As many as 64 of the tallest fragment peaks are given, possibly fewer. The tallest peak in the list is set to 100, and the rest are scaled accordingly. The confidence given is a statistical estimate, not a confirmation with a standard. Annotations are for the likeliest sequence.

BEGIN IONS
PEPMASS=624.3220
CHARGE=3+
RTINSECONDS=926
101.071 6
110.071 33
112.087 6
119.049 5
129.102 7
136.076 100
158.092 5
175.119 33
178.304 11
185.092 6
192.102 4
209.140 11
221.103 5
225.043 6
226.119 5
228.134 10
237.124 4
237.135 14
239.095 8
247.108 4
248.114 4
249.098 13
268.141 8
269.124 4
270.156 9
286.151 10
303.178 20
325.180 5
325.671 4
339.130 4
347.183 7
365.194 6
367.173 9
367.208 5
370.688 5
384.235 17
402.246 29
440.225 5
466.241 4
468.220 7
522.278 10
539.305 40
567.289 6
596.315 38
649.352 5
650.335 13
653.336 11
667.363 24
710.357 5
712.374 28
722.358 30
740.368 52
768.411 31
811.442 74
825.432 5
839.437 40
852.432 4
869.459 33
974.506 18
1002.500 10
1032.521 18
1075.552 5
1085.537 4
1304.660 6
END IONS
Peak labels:
y1	175.119
y2	303.178
y3	402.246
y4	539.305
y4 2+	270.156
y5	667.363
y6	768.411
y7	869.459
y8	1032.521
b2	228.134
b3	384.235
b5	596.315
b6	653.336
b7	740.368
b7 2+	370.688
b8	839.437
b9	1002.500
y1-NH3	158.092
y2-NH3	286.151
y4-NH3	522.278
y5-NH3	650.335
y5-NH3 2+	325.671
y7-NH3	852.432
b3-NH3	367.208
b7-H2O	722.358
b10-H2O	1085.537
a7	712.374
a8	811.442
a9	974.506
internal HV-CO	209.140
internal HV	237.135
internal QHV	365.194
internal TQH	367.173
internal TQHV	466.241
internal TTQH	468.220
Imm-Q	101.071
Imm-H	110.071
Imm-R-NH3	112.087
Imm-Y	136.076
What it could be: {"VQRPDGSVYTTQHVQR": "almost certain"}
Modifications: none
Calculated monoisotopic mass: 1869.9446 Da
Mass error: -0.2 ppm
Cleavages seen: 13 of 15
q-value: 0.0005
Protein: Calponin-homology (CH) domain-containing protein (O3P69_019218, A0AAW0SWZ8)
Taxon: Scylla paramamosain
Measured neutral mass: 1869.944 Da
Stretches of unproven order: V1-Q2, P4-D5

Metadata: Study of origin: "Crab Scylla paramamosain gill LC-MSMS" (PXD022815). The specimen is from Scylla paramamosain. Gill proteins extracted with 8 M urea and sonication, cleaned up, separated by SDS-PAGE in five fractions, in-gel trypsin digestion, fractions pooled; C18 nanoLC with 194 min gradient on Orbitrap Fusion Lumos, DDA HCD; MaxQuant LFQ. Digestion of the proteins employed trypsin. Fragmentation by HCD; spectra measured on Orbitrap Fusion Lumos.